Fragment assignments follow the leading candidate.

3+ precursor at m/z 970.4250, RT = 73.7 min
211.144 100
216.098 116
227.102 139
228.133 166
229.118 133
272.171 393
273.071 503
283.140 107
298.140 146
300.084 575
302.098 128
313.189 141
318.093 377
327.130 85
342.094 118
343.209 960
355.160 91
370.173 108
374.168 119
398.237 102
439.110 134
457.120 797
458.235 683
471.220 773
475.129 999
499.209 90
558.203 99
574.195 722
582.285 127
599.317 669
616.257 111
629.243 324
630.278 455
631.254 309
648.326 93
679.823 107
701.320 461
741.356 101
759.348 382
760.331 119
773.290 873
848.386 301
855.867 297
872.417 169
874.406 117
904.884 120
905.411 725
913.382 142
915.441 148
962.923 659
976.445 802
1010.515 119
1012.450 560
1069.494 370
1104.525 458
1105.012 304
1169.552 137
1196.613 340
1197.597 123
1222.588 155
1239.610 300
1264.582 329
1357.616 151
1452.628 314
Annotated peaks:
- 228.133: int(VQ)
- 272.171: y2
- 273.071: b2
- 300.084: int(DSD-H2O)
- 302.098: int(DDA)
- 313.189: int(QAL)
- 318.093: int(DSD)
- 342.094: b3-H2O
- 343.209: y3
- 457.120: b4-H2O
- 458.235: y4
- 475.129: b4
- 574.195: b5
- 630.278: y6
- 701.320: y7
- 773.290: b7
- 848.386: y8
- 855.867: y17^2
- 905.411: y9
- 913.382: y18^2
- 962.923: y19^2
- 976.445: y10
- 1012.450: y20^2
- 1264.582: y12
- 1452.628: y14
Candidate: [Acetyl]-DDSDVQALVVDNGSGMC[Carbamidomethyl]KAGFAGDDAPR (confidence 0.99)
Calculated mass: 2908.2604 Da | Bonds covered: 18 of 27 | Observed mass: 2908.253 Da | Order not shown by the fragments: D1-D2, S3-D4, Q6-A7, N12-S14, G15-M16, C17-K18, G23-D24, P27-R28

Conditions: Derived from Dreissena polymorpha. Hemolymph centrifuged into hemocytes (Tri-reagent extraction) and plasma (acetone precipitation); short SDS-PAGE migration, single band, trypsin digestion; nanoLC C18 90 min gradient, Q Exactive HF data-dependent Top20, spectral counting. The proteins underwent trypsin digestion. Instrument | Q Exactive HF.